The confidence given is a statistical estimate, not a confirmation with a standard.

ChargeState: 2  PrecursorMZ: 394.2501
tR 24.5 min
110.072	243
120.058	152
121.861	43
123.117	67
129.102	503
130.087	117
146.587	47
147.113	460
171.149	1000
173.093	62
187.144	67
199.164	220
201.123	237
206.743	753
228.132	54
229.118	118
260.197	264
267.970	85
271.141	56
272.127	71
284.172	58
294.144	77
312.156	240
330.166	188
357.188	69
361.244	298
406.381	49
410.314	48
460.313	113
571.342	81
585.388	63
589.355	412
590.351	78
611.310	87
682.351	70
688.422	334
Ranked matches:
1. VVEVTLK 0.99
Elemental formula: C36H66N8O11
Calculated monoisotopic mass: 786.4851 Da
Error: +0.7 ppm
Explained intensity: 63%
Bonds covered: 6 of 6
Organism: Pyrococcus furiosus
Order not fixed by the main ion series: none
Fragment matches: 171.149: a2 | 129.102: y1-H2O | 147.113: y1 | 589.355: y5 | 688.422: y6 | 361.244: y3 | 260.197: y2 | 312.156: EVT-H2O internal | 201.123: VT internal | 330.166: EVT internal | 229.118: VE internal | 130.087: y1-NH3 | 460.313: y4 | 571.342: y5-H2O

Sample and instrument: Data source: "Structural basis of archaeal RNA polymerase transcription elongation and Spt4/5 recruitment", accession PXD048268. In terms of species, the sample is from Pyrococcus furiosus. Structure-function study of archaeal RNA polymerase and Spt4/5 in Pyrococcus furiosus. Affinity purification-mass spectrometry compared His-tagged RNA polymerase (rpoD-tagged strain) pulldowns with a His-tag-only control strain to identify interacting proteins, four replicates each. Recorded for this sample: strain: HisOnly; material: His-tag affinity eluate from cell lysate; genotype: plasmid expressing 6xHis-tag only; treatment: pulldown bait: His-tag only (control); time: 12 hours growth; medium: half-strength SME with yeast extract, peptone, pyruvate; setting: 95 °C, anaerobic. Proteins were digested with trypsin. These spectra were measured on Q Exactive HF.